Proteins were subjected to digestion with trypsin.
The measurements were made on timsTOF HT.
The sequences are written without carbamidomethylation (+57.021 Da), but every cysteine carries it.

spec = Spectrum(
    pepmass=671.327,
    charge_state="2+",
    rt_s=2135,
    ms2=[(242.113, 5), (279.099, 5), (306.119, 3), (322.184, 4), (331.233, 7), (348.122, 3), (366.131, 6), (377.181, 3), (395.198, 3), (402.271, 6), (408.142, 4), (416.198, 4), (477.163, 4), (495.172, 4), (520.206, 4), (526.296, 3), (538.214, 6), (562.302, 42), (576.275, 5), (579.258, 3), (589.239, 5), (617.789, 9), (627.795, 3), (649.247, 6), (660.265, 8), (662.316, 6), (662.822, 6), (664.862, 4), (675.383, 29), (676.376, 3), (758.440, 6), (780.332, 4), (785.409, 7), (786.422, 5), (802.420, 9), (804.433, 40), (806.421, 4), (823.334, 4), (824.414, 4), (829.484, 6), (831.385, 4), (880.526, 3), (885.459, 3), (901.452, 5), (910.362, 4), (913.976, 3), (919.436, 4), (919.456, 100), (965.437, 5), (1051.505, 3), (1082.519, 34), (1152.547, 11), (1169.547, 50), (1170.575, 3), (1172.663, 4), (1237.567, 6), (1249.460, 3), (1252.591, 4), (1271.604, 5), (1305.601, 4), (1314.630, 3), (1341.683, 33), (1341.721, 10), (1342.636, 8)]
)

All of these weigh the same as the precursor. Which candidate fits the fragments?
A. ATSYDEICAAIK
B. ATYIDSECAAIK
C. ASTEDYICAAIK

A, peptide ATSYDEICAAIK. In terms of matched b and y ions, the counts are 10 for A, 5 for B and 6 for C.

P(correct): 99%
Peak assignments:
b3-H2O	242.113
int. YD	279.099
y3	331.233
int. SYD-H2O	348.122
int. SYD	366.131
y4	402.271
int. YDE	408.142
int. ICAA	416.198
int. SYDE	495.172
b5-H2O	520.206
b5	538.214
y5	562.302
y10-H2O^2	576.275
b6-H2O	649.247
prec-H2O^2	662.316
prec-H2O^2 iso1	662.822
y6	675.383
b7	780.332
y7-H2O	786.422
y7	804.433
y8-H2O	901.452
y8	919.456
y9	1082.519
y10	1169.547
y11-H2O	1252.591